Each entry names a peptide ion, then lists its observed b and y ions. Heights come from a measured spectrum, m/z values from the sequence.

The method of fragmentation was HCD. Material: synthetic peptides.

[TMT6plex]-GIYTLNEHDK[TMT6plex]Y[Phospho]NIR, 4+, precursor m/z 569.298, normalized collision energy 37
175.119;58.0 "y1"
287.192;9.0 "b1"
288.203;15.0 "y2"
400.276;77.0 "b2"
418.878;26.0 "y7^3"
501.770;32.0 "y5^2"
559.284;64.0 "y6^2"
563.339;87.0 "b3"
627.813;69.0 "y7^2"
645.276;13.0 "y4"
664.387;100.0 "b4"
692.335;30.0 "y8^2"
749.356;65.0 "y9^2"
777.471;27.0 "b5"
805.898;15.0 "y10^2"
891.514;13.0 "b6"

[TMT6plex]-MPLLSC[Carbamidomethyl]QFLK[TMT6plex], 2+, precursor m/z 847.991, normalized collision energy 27
361.211;100.0 "b1"
376.276;26.0 "y1"
458.263;2.0 "b2"
489.360;9.0 "y2"
562.820;1.0 "y7^2"
571.348;8.0 "b3"
636.428;7.0 "y3"
667.889;43.0 "y9^2"
684.432;14.0 "b4"
764.487;5.0 "y4"
771.464;5.0 "b5"
924.517;5.0 "y5"
931.494;2.0 "b6"
1011.549;13.0 "y6"
1059.553;2.0 "b7"
1124.634;5.0 "y7"
1206.621;3.0 "b8"
1237.718;1.0 "y8"
1319.705;4.0 "b9"
1334.770;34.0 "y9"

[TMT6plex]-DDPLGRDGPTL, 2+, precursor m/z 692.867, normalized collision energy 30
330.202;4.0 "y3"
345.197;16.0 "b1"
387.224;2.0 "y4"
442.245;4.0 "b6^2"
460.224;100.0 "b2"
499.759;32.0 "b7^2"
528.270;3.0 "b8^2"
576.796;1.0 "b9^2"
627.320;6.0 "b10^2"
670.361;7.0 "b4"
715.373;3.0 "y7"
727.382;3.0 "b5"
925.510;73.0 "y9"
1040.537;8.0 "y10"

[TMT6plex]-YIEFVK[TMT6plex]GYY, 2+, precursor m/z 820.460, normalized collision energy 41
393.234;85.0 "b1"
506.318;37.0 "b2"
619.881;9.0 "b6^2"
635.360;100.0 "b3"
648.392;6.0 "b7^2"
729.924;2.0 "b8^2"
759.424;35.0 "y4"
782.429;64.0 "b4"
858.492;12.0 "y5"
881.497;24.0 "b5"
1005.561;11.0 "y6"
1134.603;9.0 "y7"
1247.687;5.0 "y8"

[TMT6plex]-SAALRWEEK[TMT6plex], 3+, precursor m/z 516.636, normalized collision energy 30
253.163;6.9 "y2^2"
317.202;6.9 "b1"
364.734;62.1 "b5^2"
376.276;100.0 "y1"
388.239;6.9 "b2"
410.724;6.9 "y4^2"
457.774;3.4 "b6^2"
459.276;41.4 "b3"
488.774;6.9 "y5^2"
505.318;82.8 "y2"
522.295;51.7 "b7^2"
572.361;27.6 "b4"
580.835;6.9 "y7^2"
586.817;34.5 "b8^2"
616.353;27.6 "y8^2"
634.361;37.9 "y3"
820.440;48.3 "y4"

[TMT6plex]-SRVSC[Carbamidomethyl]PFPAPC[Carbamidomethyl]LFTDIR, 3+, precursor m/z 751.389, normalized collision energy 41
175.119;53.0 "y1"
237.155;15.0 "b2^2"
286.690;1.0 "b3^2"
288.203;100.0 "y2"
317.202;5.0 "b1"
330.206;6.0 "b4^2"
403.230;3.0 "y3"
410.221;17.0 "b5^2"
458.747;19.0 "b6^2"
473.303;7.0 "b2"
504.278;1.0 "y4"
511.260;2.0 "y8^2"
532.281;17.0 "b7^2"
572.372;2.0 "b3"
580.808;5.0 "b8^2"
616.326;6.0 "b9^2"
651.346;6.0 "y5"
659.404;6.0 "b4"
764.430;5.0 "y6"
819.434;4.0 "b5"
916.487;3.0 "b6"
924.461;7.0 "y7"
925.468;2.0 "b14^2"
1021.514;9.0 "y8"
1063.556;7.0 "b7"
1092.551;2.0 "y9"
1160.608;1.0 "b8"
1189.603;6.0 "y10"
1231.646;2.0 "b9"

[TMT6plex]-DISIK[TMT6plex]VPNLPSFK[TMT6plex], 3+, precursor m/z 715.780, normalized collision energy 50
345.197;100.0 "b1"
376.276;39.0 "y1"
458.281;34.0 "b2"
508.331;34.0 "b5^2"
523.344;17.0 "y2"
545.313;65.0 "b3"
557.865;13.0 "b6^2"
610.376;15.0 "y3"
658.397;20.0 "b4"
663.413;9.0 "b8^2"
707.429;37.0 "y4"
820.513;5.0 "y5"
1015.655;6.0 "b5"
1031.609;4.0 "y7"

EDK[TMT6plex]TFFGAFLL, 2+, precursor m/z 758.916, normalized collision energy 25
245.186;24.0 "y2"
392.254;8.0 "y3"
499.263;6.0 "b6^2"
520.313;2.0 "y5"
527.774;4.0 "b7^2"
563.293;68.0 "b8^2"
602.335;8.0 "b3"
636.827;100.0 "b9^2"
667.381;4.0 "y6"
693.369;43.0 "b10^2"
703.382;7.0 "b4"
850.451;15.0 "b5"
997.519;22.0 "b6"
1054.541;8.0 "b7"
1125.578;40.0 "b8"
1272.646;32.0 "b9"
1385.730;1.0 "b10"

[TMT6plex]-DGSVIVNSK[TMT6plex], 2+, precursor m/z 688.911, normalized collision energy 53
345.197;42.0 "b1"
376.276;11.0 "y1"
402.219;24.0 "b2"
463.308;11.0 "y2"
489.251;100.0 "b3"
577.351;6.0 "y3"
588.319;44.0 "b4"
676.419;4.0 "y4"
701.403;14.0 "b5"
789.503;2.0 "y5"
800.472;2.0 "b6"

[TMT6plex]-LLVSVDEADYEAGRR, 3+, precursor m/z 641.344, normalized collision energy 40
166.114;1.0 "y2^2"
175.119;63.0 "y1"
194.624;2.0 "y3^2"
230.143;35.0 "y4^2"
294.664;7.0 "y5^2"
331.220;2.0 "y2"
343.254;57.0 "b1"
376.196;100.0 "y6^2"
388.242;5.0 "y3"
433.709;7.0 "y7^2"
456.338;81.0 "b2"
459.279;16.0 "y4"
469.228;20.0 "y8^2"
533.749;31.0 "y9^2"
555.407;69.0 "b3"
588.321;9.0 "y5"
591.263;3.0 "y10^2"
640.797;1.0 "y11^2"
642.439;71.0 "b4"
684.313;7.0 "y12^2"
733.847;7.0 "y13^2"
741.507;13.0 "b5"
751.385;19.0 "y6"
790.389;9.0 "y14^2"
856.534;59.0 "b6"
866.411;6.0 "y7"
874.457;3.0 "b14^2"
937.449;5.0 "y8"
985.577;12.0 "b7"
1056.614;3.0 "b8"
1066.491;5.0 "y9"
1171.641;18.0 "b9"
1181.518;4.0 "y10"
1280.587;1.0 "y11"
1367.619;4.0 "y12"
1466.687;1.0 "y13"

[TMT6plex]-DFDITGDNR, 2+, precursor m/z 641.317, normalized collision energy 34
175.119;9.0 "y1"
289.162;100.0 "y2"
345.197;13.0 "b1"
461.210;1.0 "y4"
492.266;3.0 "b2"
562.258;3.0 "y5"
607.292;36.0 "b3"
675.342;17.0 "y6"
720.377;8.0 "b4"
790.369;2.0 "y7"
821.424;4.0 "b5"
878.446;2.0 "b6"
937.437;5.0 "y8"
993.473;28.0 "b7"
1107.516;2.0 "b8"

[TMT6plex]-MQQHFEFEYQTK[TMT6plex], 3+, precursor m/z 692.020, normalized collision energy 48
361.211;58.0 "b1"
376.276;31.0 "y1"
377.697;36.0 "b4^2"
451.231;6.0 "b5^2"
477.323;30.0 "y2"
489.269;86.0 "b2"
515.753;6.0 "b6^2"
605.382;8.0 "y3"
617.328;100.0 "b3"
754.387;14.0 "b4"
768.445;5.0 "y4"
897.488;1.0 "y5"
901.455;1.0 "b5"

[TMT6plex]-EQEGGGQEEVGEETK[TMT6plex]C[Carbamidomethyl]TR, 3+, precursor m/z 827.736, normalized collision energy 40
175.119;57.0 "y1"
276.167;17.0 "y2"
359.213;92.0 "b1"
397.231;7.0 "y4^2"
436.197;24.0 "y3"
447.755;31.0 "y5^2"
487.271;73.0 "b2"
512.276;32.0 "y6^2"
576.798;10.0 "y7^2"
605.308;30.0 "y8^2"
616.314;85.0 "b3"
654.843;48.0 "y9^2"
673.335;51.0 "b4"
719.364;29.0 "y10^2"
730.357;72.0 "b5"
783.885;10.0 "y11^2"
787.378;76.0 "b6"
793.455;13.0 "y4"
847.914;5.0 "y12^2"
876.425;10.0 "y13^2"
894.503;31.0 "y5"
904.936;7.0 "y14^2"
915.437;81.0 "b7"
933.447;31.0 "y15^2"
997.968;15.0 "y16^2"
1023.545;34.0 "y6"
1044.479;71.0 "b8"
1061.997;11.0 "y17^2"
1152.588;27.0 "y7"
1154.044;42.0 "b17^2"
1173.522;72.0 "b9"
1209.609;100.0 "y8"
1272.591;15.0 "b10"
1308.678;35.0 "y9"
1329.612;8.0 "b11"
1437.720;16.0 "y10"
1458.655;7.0 "b12"
1566.763;11.0 "y11"
1587.697;4.0 "b13"
1751.843;3.0 "y13"
1865.886;4.0 "y15"